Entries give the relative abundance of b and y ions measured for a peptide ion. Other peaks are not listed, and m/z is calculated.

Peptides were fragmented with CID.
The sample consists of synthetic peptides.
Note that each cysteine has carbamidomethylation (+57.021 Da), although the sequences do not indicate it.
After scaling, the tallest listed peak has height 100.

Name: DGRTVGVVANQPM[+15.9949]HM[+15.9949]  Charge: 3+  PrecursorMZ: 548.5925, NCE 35
(165.082, 1) = b3²⁺
(166.053, 11) = y1
(173.056, 2) = b2
(265.140, 1) = b5²⁺
(274.104, 37) = y4²⁺
(303.112, 49) = y2
(329.157, 27) = b3
(338.133, 8) = y5²⁺
(343.185, 15) = b7²⁺
(392.719, 52) = b8²⁺
(395.155, 31) = y6²⁺
(428.238, 100) = b9²⁺
(430.673, 24) = y7²⁺
(450.148, 10) = y3
(480.207, 34) = y8²⁺
(485.259, 85) = b10²⁺
(529.273, 57) = b5
(547.200, 1) = y4
(558.252, 3) = y10²⁺
(586.294, 7) = b6
(597.815, 1) = b12²⁺
(607.786, 2) = y11²⁺
(658.310, 22) = y12²⁺
(671.333, 32) = b13²⁺
(675.259, 19) = y5
(685.363, 83) = b7
(739.862, 15) = b14²⁺
(784.431, 65) = b8
(789.302, 39) = y6
(855.468, 31) = b9
(860.339, 19) = y7
(959.407, 2) = y8
(969.511, 8) = b10
(1058.476, 1) = y9
(1097.570, 9) = b11

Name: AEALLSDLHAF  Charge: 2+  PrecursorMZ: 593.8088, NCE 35
(166.086, 1) = y1
(201.087, 16) = b2
(237.123, 4) = y2
(272.124, 29) = b3
(345.166, 1) = y6²⁺
(374.182, 12) = y3
(385.208, 28) = b4
(401.708, 1) = y7²⁺
(458.250, 1) = y8²⁺
(475.751, 2) = b9²⁺
(487.266, 12) = y4
(493.769, 9) = y9²⁺
(498.292, 43) = b5
(511.269, 10) = b10²⁺
(558.290, 2) = y10²⁺
(585.324, 8) = b6
(602.293, 20) = y5
(689.325, 100) = y6
(700.351, 7) = b7
(802.409, 72) = y7
(813.435, 8) = b8
(915.493, 15) = y8
(950.494, 8) = b9
(986.531, 24) = y9
(1021.531, 6) = b10
(1115.573, 1) = y10

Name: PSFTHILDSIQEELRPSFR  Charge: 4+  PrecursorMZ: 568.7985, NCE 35
(175.119, 1) = y1
(185.092, 1) = b2
(221.463, 1) = y5³⁺
(259.157, 1) = y6³⁺
(285.637, 9) = b5²⁺
(302.171, 1) = y7³⁺
(322.187, 1) = y2
(332.160, 1) = b3
(342.179, 21) = b6²⁺
(345.186, 1) = y8³⁺
(388.232, 12) = y6²⁺
(398.721, 10) = b7²⁺
(409.219, 1) = y3
(425.567, 2) = y10³⁺
(433.208, 3) = b4
(452.754, 6) = y7²⁺
(456.235, 14) = b8²⁺
(492.920, 1) = y12³⁺
(499.751, 6) = b9²⁺
(506.272, 5) = y4
(517.275, 10) = y8²⁺
(530.614, 7) = y13³⁺
(556.293, 5) = b10²⁺
(570.267, 1) = b5
(581.304, 21) = y9²⁺
(589.641, 2) = b15³⁺
(613.995, 13) = y15³⁺
(620.322, 3) = b11²⁺
(637.846, 14) = y10²⁺
(651.002, 1) = b17³⁺
(662.373, 1) = y5
(681.362, 44) = y11²⁺
(683.351, 10) = b6
(684.843, 5) = b12²⁺
(696.701, 38) = y17³⁺
(700.025, 2) = b18³⁺
(725.711, 75) = y18³⁺
(738.876, 100) = y12²⁺
(749.365, 4) = b13²⁺
(775.457, 2) = y6
(795.418, 100) = y13²⁺
(796.435, 14) = b7
(851.960, 13) = y14²⁺
(883.957, 1) = b15²⁺
(904.500, 1) = y7
(911.462, 2) = b8
(920.489, 2) = y15²⁺
(932.484, 1) = b16²⁺
(971.013, 1) = y16²⁺
(976.000, 1) = b17²⁺
(998.494, 2) = b9
(1111.578, 1) = b10
(1239.637, 1) = b11
(1368.679, 1) = b12

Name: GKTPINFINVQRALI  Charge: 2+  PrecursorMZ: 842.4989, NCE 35
(245.186, 1) = y2
(287.171, 6) = b3
(316.223, 1) = y3
(384.224, 1) = b4
(407.251, 1) = y7²⁺
(436.255, 1) = b8²⁺
(463.793, 1) = y8²⁺
(472.324, 17) = y4
(493.277, 1) = b9²⁺
(497.308, 2) = b5
(537.327, 1) = y9²⁺
(542.811, 1) = b10²⁺
(594.348, 2) = y10²⁺
(600.383, 20) = y5
(606.840, 1) = b11²⁺
(611.351, 4) = b6
(650.890, 1) = y11²⁺
(684.891, 20) = b12²⁺
(699.417, 31) = y12²⁺
(699.451, 31) = y6
(720.410, 15) = b13²⁺
(749.941, 22) = y13²⁺
(758.420, 7) = b7
(776.952, 100) = b14²⁺
(813.494, 42) = y7
(871.504, 8) = b8
(926.578, 34) = y8
(985.547, 5) = b9
(1073.647, 25) = y9
(1084.615, 9) = b10
(1187.690, 36) = y10
(1212.674, 6) = b11
(1300.774, 5) = y11
(1368.775, 1) = b12
(1397.826, 85) = y12
(1439.812, 1) = b13
(1498.874, 10) = y13
(1552.896, 1) = b14

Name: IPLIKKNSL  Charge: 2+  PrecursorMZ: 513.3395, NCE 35
(211.144, 5) = b2
(219.134, 1) = y2
(283.207, 1) = b5²⁺
(295.187, 1) = y5²⁺
(324.228, 4) = b3
(333.177, 1) = y3
(351.729, 1) = y6²⁺
(404.276, 1) = b7²⁺
(408.271, 9) = y7²⁺
(437.312, 2) = b4
(447.792, 8) = b8²⁺
(456.797, 100) = y8²⁺
(461.272, 3) = y4
(565.407, 1) = b5
(589.367, 6) = y5
(693.502, 1) = b6
(702.451, 7) = y6
(807.545, 1) = b7
(815.535, 10) = y7
(894.577, 1) = b8
(912.588, 3) = y8

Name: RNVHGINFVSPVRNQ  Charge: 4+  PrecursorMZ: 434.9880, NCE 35
(136.079, 1) = b2²⁺
(147.076, 8) = y1
(188.772, 1) = b5³⁺
(209.114, 1) = y3²⁺
(226.466, 1) = b6³⁺
(254.143, 3) = b4²⁺
(258.648, 1) = y4²⁺
(261.119, 2) = y2
(271.151, 1) = b2
(282.654, 1) = b5²⁺
(307.174, 78) = y5²⁺
(313.503, 3) = b8³⁺
(339.196, 4) = b6²⁺
(350.690, 49) = y6²⁺
(370.220, 8) = b3
(375.537, 100) = b10³⁺
(396.217, 9) = b7²⁺
(400.225, 6) = y7²⁺
(417.220, 33) = y3
(456.577, 13) = y12³⁺
(469.751, 50) = b8²⁺
(489.600, 4) = y13³⁺
(507.279, 9) = b4
(516.289, 9) = y4
(519.286, 44) = b9²⁺
(530.780, 41) = y9²⁺
(562.802, 71) = b10²⁺
(587.322, 4) = y10²⁺
(611.328, 2) = b11²⁺
(613.342, 47) = y5
(677.384, 1) = b6
(684.363, 6) = y12²⁺
(700.374, 37) = y6
(790.918, 1) = y14²⁺
(791.427, 1) = b7
(795.934, 1) = b14²⁺
(799.442, 1) = y7
(938.495, 1) = b8
(946.510, 1) = y8

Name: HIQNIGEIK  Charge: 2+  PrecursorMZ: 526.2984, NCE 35
(147.113, 1) = y1
(247.130, 1) = b4²⁺
(251.150, 38) = b2
(260.197, 29) = y2
(280.176, 1) = y5²⁺
(332.182, 1) = b6²⁺
(337.198, 1) = y6²⁺
(379.209, 2) = b3
(389.239, 1) = y3
(396.704, 1) = b7²⁺
(401.227, 1) = y7²⁺
(446.261, 9) = y4
(453.246, 1) = b8²⁺
(457.769, 3) = y8²⁺
(493.252, 4) = b4
(559.345, 4) = y5
(606.336, 13) = b5
(663.357, 5) = b6
(673.388, 15) = y6
(792.400, 67) = b7
(801.446, 100) = y7
(905.484, 20) = b8
(914.531, 33) = y8

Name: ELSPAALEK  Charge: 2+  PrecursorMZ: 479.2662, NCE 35
(147.113, 5) = y1
(230.642, 1) = y4²⁺
(243.134, 11) = b2
(266.160, 1) = y5²⁺
(276.155, 38) = y2
(314.687, 100) = y6²⁺
(330.166, 5) = b3
(358.203, 66) = y7²⁺
(389.239, 66) = y3
(414.745, 1) = y8²⁺
(427.219, 2) = b4
(460.277, 24) = y4
(498.256, 1) = b5
(531.314, 11) = y5
(569.293, 1) = b6
(628.366, 96) = y6
(682.377, 1) = b7
(715.398, 43) = y7
(811.420, 1) = b8
(828.483, 1) = y8